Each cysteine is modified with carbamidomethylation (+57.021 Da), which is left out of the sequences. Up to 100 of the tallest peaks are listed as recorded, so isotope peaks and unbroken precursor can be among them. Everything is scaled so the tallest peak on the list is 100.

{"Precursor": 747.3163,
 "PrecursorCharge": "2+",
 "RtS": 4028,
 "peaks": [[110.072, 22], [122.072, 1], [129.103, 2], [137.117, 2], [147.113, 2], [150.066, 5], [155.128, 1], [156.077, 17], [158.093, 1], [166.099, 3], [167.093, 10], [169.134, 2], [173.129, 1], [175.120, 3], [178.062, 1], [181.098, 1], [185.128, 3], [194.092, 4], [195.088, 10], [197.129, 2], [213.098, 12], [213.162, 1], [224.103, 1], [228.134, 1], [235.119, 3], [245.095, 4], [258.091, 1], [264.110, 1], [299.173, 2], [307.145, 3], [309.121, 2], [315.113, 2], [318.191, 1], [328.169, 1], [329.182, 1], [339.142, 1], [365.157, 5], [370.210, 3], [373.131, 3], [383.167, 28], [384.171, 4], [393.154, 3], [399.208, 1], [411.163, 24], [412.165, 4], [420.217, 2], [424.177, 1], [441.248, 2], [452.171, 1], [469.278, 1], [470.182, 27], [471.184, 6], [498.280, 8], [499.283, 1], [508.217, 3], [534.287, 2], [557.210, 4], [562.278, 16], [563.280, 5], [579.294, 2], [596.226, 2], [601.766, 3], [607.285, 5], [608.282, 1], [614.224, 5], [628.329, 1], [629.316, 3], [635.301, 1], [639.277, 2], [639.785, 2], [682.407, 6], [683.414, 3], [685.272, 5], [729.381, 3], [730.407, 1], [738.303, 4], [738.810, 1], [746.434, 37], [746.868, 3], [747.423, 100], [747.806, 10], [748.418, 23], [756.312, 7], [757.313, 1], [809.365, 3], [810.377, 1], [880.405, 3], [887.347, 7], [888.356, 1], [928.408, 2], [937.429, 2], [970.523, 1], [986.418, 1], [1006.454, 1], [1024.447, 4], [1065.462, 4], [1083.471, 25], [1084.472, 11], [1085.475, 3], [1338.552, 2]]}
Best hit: TDGHPVMAAGSPCGH 99%
Modifications: only the fixed ones | Monoisotopic mass: 1492.6187 Da | Precursor error: -0.5 ppm | Bond coverage: 12 of 14 | Source protein: WD repeat-containing protein 36 (WDR36, Q8NI36) | Position in protein: 243-257 | Species: Homo sapiens | Measured neutral mass: 1492.618 Da | Residues whose order the peaks leave open: T1-D2, G3-H4
Peak annotations: a4 383.167 | y4 470.182 | y11 1083.471 | b4 411.163 | Imm-H 110.072 | y1 156.077 | y2 213.098 | y11 isotope 1084.472 | y2-H2O 195.088 | y8 756.312 | y9 887.347 | y4 isotope 471.184 | y7 685.272 | b6 607.285 | y6 614.224 | a4 isotope 384.171 | b4 isotope 412.165 | y5 557.210 | b11 1024.447 | parent-H2O^2 738.303 | y11-H2O 1065.462 | b9 880.405 | y11 2nd isotope 1085.475 | y3 373.131 | b8 809.365 | b5 508.217 | int(HP) 235.119 | b4-H2O 393.154 | y12-H2O^2 601.766 | int(PV-CO) 169.134 | int(PCG) 315.113 | y13^2 isotope 639.785 | int(PV) 197.129 | y13^2 639.277 | b14 1338.552 | y6-H2O 596.226 | b10 937.429 | int(PVMA) 399.208 | parent-H2O^2 isotope 738.810 | y8 isotope 757.313 | y10 986.418 | int(PC) 258.091 | int(PVM) 328.169 | y9 isotope 888.356 | b11-H2O 1006.454 | y4-H2O 452.171

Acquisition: The sample originates from Homo sapiens. The sample: material: formalin-fixed paraffin-embedded tumor tissue; clinical group: diffuse large B-cell lymphoma; mixed: patient tumor and super-SILAC cell line standard; extract: tryptic peptides, strong anion exchange fractionation. Note that fragmentation was by HCD.